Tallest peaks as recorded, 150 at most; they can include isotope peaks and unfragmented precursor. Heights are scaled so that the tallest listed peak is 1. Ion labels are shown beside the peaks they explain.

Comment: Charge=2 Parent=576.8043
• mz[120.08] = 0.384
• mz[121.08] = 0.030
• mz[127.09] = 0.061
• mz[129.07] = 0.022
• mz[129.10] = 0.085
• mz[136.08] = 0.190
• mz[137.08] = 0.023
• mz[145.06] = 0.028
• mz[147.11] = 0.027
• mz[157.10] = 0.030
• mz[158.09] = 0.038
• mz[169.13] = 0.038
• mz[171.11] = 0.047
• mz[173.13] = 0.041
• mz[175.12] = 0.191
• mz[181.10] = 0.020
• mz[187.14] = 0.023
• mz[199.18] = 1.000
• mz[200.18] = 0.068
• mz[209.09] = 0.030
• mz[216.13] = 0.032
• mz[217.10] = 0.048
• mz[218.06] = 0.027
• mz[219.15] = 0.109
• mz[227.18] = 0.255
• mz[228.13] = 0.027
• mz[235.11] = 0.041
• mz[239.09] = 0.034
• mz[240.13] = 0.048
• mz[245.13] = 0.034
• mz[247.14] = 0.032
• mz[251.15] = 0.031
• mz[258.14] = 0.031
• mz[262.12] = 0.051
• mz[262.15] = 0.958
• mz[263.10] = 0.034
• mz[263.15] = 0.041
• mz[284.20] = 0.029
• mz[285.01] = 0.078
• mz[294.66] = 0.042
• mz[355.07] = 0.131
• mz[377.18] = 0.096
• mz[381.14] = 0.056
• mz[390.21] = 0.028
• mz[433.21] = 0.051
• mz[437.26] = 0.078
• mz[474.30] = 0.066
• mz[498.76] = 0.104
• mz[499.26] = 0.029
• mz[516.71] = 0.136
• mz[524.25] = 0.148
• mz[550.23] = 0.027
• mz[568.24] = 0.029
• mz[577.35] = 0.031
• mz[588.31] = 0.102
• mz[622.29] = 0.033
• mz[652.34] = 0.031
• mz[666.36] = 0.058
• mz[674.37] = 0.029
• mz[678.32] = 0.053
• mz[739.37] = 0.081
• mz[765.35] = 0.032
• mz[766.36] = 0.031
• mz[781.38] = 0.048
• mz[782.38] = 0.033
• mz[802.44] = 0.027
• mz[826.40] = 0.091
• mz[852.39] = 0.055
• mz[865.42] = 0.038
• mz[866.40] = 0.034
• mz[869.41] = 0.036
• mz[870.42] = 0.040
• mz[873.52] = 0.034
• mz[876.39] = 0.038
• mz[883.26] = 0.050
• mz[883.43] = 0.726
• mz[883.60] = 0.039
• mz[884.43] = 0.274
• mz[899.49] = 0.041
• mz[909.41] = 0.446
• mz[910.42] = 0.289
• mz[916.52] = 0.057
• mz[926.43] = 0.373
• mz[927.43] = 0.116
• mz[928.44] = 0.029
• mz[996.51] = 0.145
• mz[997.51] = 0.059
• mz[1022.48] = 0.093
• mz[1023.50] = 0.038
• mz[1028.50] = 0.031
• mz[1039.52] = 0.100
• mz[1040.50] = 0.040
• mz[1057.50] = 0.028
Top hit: no peptide assigned
Neutral mass: 1151.594 Da

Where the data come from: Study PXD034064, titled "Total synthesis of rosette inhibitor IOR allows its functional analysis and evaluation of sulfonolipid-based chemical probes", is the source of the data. Peptides were produced with trypsin as the protease.